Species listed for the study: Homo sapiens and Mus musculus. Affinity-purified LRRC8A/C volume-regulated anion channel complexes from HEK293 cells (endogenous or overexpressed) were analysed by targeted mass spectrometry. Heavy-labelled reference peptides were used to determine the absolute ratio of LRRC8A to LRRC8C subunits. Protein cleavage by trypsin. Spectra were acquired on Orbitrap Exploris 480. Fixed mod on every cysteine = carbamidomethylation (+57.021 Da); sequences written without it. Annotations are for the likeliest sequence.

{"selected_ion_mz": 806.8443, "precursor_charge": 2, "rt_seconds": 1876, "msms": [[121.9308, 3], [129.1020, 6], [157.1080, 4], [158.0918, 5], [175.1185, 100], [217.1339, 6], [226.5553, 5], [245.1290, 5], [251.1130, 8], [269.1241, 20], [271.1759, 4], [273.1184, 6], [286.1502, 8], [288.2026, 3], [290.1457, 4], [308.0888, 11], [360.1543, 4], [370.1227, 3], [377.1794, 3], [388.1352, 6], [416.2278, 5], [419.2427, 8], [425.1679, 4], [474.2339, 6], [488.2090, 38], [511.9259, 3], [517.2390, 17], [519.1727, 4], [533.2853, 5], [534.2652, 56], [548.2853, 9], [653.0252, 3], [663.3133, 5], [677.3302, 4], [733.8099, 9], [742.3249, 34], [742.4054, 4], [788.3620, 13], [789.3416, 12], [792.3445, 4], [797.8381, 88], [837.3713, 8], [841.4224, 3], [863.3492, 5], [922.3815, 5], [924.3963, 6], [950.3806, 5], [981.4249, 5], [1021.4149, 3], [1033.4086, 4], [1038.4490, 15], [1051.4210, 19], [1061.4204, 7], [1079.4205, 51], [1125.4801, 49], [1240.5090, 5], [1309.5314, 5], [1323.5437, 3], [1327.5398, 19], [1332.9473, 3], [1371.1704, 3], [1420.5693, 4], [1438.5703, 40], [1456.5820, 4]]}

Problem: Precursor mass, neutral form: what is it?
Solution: 1611.674 Da = 2 × (m/z − 1.00728).

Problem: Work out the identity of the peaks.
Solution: y1 175.1185, y2 290.1457, y4 534.2652, y5 663.3133, y7 837.3713, y8 924.3963, y9 981.4249, y10 1038.4490, y11 1125.4801, y12 1240.5090, y13 1327.5398, y14²⁺ 742.3249, b2 286.1502, b4 488.2090, b9 863.3492, b10 950.3806, b11 1079.4205, b13 1323.5437, b14 1438.5703, y1-H2O 157.1080, y1-NH3 158.0918, y2-NH3 273.1184, y4-NH3 517.2390, y10-NH3 1021.4149, y13-H2O 1309.5314, y14-NH3²⁺ 733.8099, b2-NH3 269.1241, b11-H2O 1061.4204, b14-H2O 1420.5693, a10 922.3815, a11 1051.4210, prec-H2O²⁺ 797.8381, PF-CO internal 217.1339, PF internal 245.1290, PFD internal 360.1543

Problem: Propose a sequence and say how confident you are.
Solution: ERSDSGGSSSEPFDR
Est. probability: 0.99

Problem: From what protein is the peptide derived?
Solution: Protein PRRC2A (PRRC2A, P48634, Homo sapiens), residues 757 to 771.

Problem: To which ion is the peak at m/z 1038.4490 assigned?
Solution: That's y10 at m/z 1038.4490, in other words the last 10 residues (GGSSSEPFDR), charge 1+.

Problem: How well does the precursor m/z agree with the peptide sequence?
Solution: The calculated value is m/z 806.8453, and the resulting error is -1.3 ppm.